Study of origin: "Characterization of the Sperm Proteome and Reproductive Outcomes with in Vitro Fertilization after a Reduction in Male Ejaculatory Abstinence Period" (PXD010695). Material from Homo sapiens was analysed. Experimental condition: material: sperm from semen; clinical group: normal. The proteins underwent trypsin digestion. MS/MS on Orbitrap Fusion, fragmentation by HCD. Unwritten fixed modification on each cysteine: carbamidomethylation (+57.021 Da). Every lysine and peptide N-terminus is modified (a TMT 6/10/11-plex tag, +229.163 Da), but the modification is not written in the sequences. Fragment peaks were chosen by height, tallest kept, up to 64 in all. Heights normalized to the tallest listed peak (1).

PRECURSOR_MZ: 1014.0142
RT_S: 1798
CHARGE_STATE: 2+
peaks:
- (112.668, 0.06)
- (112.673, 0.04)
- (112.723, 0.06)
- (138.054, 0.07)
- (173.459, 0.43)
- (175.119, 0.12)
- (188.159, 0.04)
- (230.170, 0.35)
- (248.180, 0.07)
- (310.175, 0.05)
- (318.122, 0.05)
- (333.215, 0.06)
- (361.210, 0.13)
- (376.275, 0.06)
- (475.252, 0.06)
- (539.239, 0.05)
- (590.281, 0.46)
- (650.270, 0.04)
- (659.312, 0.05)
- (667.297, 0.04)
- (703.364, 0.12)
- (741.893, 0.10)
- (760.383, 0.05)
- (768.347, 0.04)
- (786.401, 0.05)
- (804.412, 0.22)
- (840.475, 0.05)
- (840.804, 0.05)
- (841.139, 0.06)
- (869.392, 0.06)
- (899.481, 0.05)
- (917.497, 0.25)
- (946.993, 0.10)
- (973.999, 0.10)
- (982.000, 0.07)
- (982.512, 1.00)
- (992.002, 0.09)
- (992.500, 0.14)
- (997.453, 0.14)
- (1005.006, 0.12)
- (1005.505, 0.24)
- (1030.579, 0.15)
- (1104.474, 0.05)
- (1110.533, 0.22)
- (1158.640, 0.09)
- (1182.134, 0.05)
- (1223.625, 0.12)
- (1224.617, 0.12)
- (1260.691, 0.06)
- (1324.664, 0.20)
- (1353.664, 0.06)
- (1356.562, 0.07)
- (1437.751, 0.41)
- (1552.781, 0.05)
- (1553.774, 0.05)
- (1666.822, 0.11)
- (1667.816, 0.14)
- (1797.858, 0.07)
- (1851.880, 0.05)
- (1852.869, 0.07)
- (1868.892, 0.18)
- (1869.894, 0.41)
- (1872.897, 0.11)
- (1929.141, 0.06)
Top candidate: MNDLTIIQTTQGFCR
Reliability: very strong
Modifications: only the fixed ones
Formula: C83[13C]4H144N23[15N]O27S2
Theoretical neutral mass: 2026.0179 Da
Share of listed intensity explained: 51%
Backbone bonds with an ion: 12 of 14
Protein's organism: Homo sapiens
Annotation: b3 (590.281), y12 (1437.751), intact tag (230.170), b6 (917.497), precursor-NH3 2+ (1005.505), y9 (1110.533), b5 (804.412), y11 (1324.664), b7 (1030.579), y8 (997.453), y14 iso1 (1667.816), b1 (361.210), y10 (1223.625), precursor-H2O 2+ (1005.006), y1 (175.119), b4 (703.364), y14 (1666.822), b8 (1158.640), b2 (475.252), y7 (869.392), a1 (333.215), y13 iso1 (1553.774), y4 (539.239), b6-H2O (899.481), b5-H2O (786.401), y2-NH3 (318.122), y13 (1552.781), y6 (768.347), y5 (667.297), y5-NH3 (650.270)